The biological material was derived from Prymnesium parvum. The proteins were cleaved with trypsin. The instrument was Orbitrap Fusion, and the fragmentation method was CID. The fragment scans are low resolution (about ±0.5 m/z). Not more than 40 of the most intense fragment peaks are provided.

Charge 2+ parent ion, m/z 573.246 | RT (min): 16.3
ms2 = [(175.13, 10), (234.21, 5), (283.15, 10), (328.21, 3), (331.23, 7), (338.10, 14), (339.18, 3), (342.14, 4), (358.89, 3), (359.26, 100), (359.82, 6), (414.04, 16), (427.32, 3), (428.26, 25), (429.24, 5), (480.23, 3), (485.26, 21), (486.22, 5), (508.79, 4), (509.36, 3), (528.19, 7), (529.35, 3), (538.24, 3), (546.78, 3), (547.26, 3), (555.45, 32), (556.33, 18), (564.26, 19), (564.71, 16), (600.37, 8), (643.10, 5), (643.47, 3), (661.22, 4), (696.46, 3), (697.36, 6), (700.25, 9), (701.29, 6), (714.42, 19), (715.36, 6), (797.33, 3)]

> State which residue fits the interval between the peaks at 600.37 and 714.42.
Taking the difference yields 114.05, in agreement with asparagine (N), residue mass 114.04.

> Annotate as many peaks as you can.
234.21 -> y2, 283.15 -> b4-H2O, 331.23 -> y3, 414.04 -> b5-H2O or y8-H2O²⁺, 428.26 -> y4, 429.24 -> y4 iso1, 480.23 -> y10²⁺, 485.26 -> y5, 486.22 -> y5 iso1, 508.79 -> y11²⁺, 528.19 -> b6-H2O, 564.26 -> prec-H2O²⁺, 600.37 -> y6, 661.22 -> b7, 696.46 -> y7-H2O, 697.36 -> y7-NH3, 700.25 -> b8-H2O, 714.42 -> y7, 715.36 -> y7 iso1, 797.33 -> b9-H2O

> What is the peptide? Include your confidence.
EGGGMNDGPPSK (very strong)

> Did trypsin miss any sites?
No, none.

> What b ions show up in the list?
b7.

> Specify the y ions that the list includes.
y2, y3, y4, y5, y6, y7, y10 and y11.

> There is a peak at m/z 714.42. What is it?
That peak, m/z 714.42, is y7: the last 7 residues (NDGPPSK), charge 1+.